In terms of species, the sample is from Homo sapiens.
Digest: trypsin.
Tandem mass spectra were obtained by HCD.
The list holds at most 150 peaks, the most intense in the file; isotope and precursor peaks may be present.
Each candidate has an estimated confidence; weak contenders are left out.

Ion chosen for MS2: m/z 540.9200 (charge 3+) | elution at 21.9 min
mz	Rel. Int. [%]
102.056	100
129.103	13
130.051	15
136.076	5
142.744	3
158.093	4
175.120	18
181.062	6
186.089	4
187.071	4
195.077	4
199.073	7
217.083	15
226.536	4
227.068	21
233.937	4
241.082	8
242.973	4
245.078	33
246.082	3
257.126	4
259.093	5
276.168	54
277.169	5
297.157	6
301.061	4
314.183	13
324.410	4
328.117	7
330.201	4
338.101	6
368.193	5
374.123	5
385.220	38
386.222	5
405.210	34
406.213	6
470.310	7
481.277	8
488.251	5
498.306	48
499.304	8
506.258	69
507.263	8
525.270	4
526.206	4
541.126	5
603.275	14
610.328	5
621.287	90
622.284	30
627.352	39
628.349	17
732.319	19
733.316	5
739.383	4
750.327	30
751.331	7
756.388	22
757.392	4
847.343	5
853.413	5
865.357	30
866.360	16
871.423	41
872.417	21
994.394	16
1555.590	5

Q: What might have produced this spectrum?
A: {"KGQALEEDEDTETR": "99%"}

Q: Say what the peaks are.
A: Imm-E 102.056; y1-NH3 158.093; y1 175.120; internal-GQ 186.089; internal-DT-H2O 199.073; internal-DT 217.083; internal-ED-H2O 227.068; internal-EE-H2O 241.082; internal-ED 245.078; internal-ED 13C 246.082; internal-GQA 257.126; internal-EE 259.093; y2 276.168; y2 13C 277.169; b3-NH3 297.157; b3 314.183; b4-NH3 368.193; internal-EED 374.123; b4 385.220; b4 13C 386.222; y3 405.210; y3 13C 406.213; a5 470.310; b5-NH3 481.277; y4-H2O 488.251; b5 498.306; b5 13C 499.304; y4 506.258; y4 13C 507.263; y5-H2O 603.275; b6-NH3 610.328; y5 621.287; b6 627.352; b6 13C 628.349; y6-H2O 732.319; y6-H2O 13C 733.316; y6 750.327; y6 13C 751.331; b7 756.388; b7 13C 757.392; y7-H2O 847.343; b8-H2O 853.413; y7 865.357; y7 13C 866.360; b8 871.423; y8 994.394

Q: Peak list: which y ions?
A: y1, y2, y3, y4, y5, y6, y7 and y8.